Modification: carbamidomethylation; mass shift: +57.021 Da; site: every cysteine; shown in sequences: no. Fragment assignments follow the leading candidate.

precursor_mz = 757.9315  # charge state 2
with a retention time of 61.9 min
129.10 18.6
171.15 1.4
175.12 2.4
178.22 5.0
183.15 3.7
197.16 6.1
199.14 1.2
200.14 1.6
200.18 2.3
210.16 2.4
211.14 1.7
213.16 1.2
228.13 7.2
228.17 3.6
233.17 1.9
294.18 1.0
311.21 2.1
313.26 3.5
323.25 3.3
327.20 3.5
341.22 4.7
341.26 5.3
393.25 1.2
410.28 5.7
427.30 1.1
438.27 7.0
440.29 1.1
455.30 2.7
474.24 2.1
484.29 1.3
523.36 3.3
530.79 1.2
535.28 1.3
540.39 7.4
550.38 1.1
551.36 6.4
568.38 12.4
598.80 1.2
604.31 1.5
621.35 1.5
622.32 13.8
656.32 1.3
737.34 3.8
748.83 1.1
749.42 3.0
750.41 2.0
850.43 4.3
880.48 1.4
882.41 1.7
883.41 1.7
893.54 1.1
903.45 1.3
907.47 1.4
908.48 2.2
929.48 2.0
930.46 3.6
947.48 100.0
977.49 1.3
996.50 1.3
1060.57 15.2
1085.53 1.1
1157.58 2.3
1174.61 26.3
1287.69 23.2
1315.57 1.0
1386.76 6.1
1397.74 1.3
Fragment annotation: y1 +R 175.12; y5 535.28; y6 +S 622.32; y7 +D 737.34; y8 +L 850.43; y9 +P 947.48; y9++ 474.24; y10 +L 1060.57; y10++ 530.79; y11 +N 1174.61; y12 +I 1287.69; y13 +V 1386.76; b2 +KV 228.17; b3 +I 341.26; b4 +N 455.30; b5 +L 568.38; b8 +PLD 893.54; y6-H2O 604.31; y9-H2O 929.48; y9-NH3 930.46; y11-NH3 1157.58; b2-H2O 210.16; b2-NH3 211.14; b3-H2O 323.25; b4-NH3 438.27; b5-H2O 550.38; b5-NH3 551.36; a2 200.18; a3 313.26; a4 427.30; a5 540.39; prec-NH3++ 749.42; IN-CO internal 200.14; VI internal 213.16; IN internal 228.13; VIN internal 327.20; INL internal 341.22
What it could be: {"KVINLPLDSTATSR": "99%"}
Calculated mass: 1513.8464 Da | Error: +1.3 ppm | Matched intensity: 79% | Backbone bonds with an ion: 10 of 13 | Observed mass: 1513.848 Da | Stretches of unproven order: T10-S13

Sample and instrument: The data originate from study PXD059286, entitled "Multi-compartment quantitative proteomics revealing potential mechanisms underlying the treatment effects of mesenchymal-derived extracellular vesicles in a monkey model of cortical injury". The specimen is from Macaca mulatta. Sample details: material: depleted plasma; health: cortical injury of primary motor cortex; time: 14 days after injury (before second infusion). Digest: trypsin. Which instrument and fragmentation? Orbitrap Fusion Lumos and HCD.